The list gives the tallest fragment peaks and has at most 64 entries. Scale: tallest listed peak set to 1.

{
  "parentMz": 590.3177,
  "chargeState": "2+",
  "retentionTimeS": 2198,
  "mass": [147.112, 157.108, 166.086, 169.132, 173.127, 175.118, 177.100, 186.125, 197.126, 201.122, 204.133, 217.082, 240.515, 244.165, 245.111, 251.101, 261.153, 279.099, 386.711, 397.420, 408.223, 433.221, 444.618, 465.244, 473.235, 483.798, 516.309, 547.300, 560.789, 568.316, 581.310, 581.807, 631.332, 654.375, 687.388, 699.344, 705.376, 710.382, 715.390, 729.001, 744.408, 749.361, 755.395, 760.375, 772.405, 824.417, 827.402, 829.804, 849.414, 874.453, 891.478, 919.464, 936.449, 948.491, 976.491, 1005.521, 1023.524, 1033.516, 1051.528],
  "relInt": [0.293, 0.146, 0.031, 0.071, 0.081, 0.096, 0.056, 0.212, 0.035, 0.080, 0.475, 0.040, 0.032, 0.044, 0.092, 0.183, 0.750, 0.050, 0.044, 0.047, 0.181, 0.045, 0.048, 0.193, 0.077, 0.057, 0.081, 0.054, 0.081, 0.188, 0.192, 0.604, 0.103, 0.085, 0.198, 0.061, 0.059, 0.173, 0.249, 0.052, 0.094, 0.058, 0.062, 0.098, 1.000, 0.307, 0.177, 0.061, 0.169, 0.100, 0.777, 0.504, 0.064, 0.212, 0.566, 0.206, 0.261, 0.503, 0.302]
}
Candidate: RPVGASFGFGGK
Estimated confidence: near certain
PTMs: none
Theoretical neutral mass: 1178.6196 Da
Neutral mass: 1178.621 Da
Peaks accounted for:
- 147.112: y1 +K
- 204.133: y2 +G
- 261.153: y3 +G
- 408.223: y4 +F
- 465.244: y5 +G
- 699.344: y7 +SF
- 827.402: y9 +GA
- 1023.524: y11 +PV
- 568.316: b6
- 715.390: b7 +F
- 772.405: b8 +G
- 386.711: b8++
- 919.464: b9 +F
- 976.491: b10 +G
- 1033.516: b11 +G
- 186.125: y2-H2O
- 1005.521: y11-H2O
- 687.388: a7
- 744.408: a8
- 891.478: a9
- 581.310: parent-H2O++
- 581.807: parent-NH3++
- 169.132: internal-PV-CO
- 197.126: internal-PV

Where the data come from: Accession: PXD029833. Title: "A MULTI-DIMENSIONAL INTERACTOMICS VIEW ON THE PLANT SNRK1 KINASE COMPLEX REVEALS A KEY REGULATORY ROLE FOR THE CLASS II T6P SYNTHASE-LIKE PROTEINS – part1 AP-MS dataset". This sample is of Arabidopsis thaliana origin. The protein sample was treated with trypsin for digestion.